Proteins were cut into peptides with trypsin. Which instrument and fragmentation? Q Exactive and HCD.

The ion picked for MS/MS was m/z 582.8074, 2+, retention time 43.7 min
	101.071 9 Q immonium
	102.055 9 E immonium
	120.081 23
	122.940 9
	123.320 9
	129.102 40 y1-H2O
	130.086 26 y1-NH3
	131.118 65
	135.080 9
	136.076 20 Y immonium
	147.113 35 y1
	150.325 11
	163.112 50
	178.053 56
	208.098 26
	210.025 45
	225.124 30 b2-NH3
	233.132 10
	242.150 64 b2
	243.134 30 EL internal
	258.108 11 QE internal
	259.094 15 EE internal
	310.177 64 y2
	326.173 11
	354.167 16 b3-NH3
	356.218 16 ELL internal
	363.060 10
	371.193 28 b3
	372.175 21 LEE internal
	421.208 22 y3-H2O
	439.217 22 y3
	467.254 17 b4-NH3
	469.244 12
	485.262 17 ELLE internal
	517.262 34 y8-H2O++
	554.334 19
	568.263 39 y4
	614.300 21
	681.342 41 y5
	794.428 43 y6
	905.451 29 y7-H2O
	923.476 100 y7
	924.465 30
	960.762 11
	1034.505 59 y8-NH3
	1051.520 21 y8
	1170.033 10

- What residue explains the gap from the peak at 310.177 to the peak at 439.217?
  Between the peaks lies a gap of 129.040, matching glutamate (E), for which the residue mass is 129.043.

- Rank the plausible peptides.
  1. IQELLEEYK (90%)